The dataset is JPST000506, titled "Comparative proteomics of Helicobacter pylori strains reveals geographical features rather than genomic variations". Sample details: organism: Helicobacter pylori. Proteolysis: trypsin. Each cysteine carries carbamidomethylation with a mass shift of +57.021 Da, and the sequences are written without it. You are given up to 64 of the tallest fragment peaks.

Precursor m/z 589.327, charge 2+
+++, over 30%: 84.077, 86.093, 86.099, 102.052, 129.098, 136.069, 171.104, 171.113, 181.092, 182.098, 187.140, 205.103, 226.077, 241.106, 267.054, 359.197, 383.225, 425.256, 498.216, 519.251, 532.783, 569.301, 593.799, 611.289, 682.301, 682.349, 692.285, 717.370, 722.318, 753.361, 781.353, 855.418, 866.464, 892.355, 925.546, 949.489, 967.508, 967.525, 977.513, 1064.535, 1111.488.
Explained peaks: 967.508: y8; 753.361: y6; 866.464: y7; 86.099: imm L/I; 498.216: y3; 532.783: y9²⁺; 611.289: y4; 949.489: y8-H2O; 1064.535: y9
Leading candidate: IPTLAAICYR, probability 0.99
Calculated mass: 1176.6325 Da
Matched intensity: 24%
Backbone bonds with an ion: 6 of 9
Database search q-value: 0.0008
Neutral mass: 1176.639 Da
Order not shown by the fragments: C8-R10